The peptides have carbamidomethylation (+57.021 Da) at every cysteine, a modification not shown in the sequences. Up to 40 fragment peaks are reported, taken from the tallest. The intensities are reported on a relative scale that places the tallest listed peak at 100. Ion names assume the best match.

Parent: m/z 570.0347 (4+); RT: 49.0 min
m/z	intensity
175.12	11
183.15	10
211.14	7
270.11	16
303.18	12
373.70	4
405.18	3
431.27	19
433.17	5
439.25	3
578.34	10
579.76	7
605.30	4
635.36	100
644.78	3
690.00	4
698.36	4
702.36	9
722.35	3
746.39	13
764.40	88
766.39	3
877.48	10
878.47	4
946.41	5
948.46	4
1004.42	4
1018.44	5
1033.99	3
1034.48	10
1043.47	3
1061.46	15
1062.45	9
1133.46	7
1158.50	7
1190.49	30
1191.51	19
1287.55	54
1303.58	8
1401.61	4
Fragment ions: 175.12 -> y1 | 303.18 -> y2 | 431.27 -> y3 | 578.34 -> y4 | 635.36 -> y5 | 764.40 -> y6 | 877.48 -> y7 | 439.25 -> y7^2+ | 1033.99 -> y17^2+ | 211.14 -> b2 | 746.39 -> y6-H2O | 373.70 -> y6-H2O^2+ | 183.15 -> a2 | 270.11 -> int PGD | 433.17 -> int PGDY | 702.36 -> int PGDYLR
Best match: LPGDYLRPEDDEIEGFKQR
ID confidence: high
Other candidates: none in contention
PTMs: none
Molecular formula: C100H153N27O34
Precursor mass error: +1.0 ppm
Intensity explained: 59%
Bonds covered: 8 of 18
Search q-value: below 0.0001
Protein: Cleavage and polyadenylation specificity factor subunit 5 (SMACR_01968, A0A8S8ZQR3)
Protein positions: 98-116
Neutral mass: 2276.110 Da
Order not fixed by the main ion series: L1-P2, G3-E12

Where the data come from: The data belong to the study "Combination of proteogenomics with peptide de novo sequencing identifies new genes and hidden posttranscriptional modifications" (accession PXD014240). organism=Sordaria macrospora. Sample details: strain: R19027 (wild type); genotype: wild type; genome: PRJNA391581; material: mycelium; time: 7 days; medium: BMM liquid medium; method: trypsin digestion, pH 8. The peptides come from proteins digested with trypsin.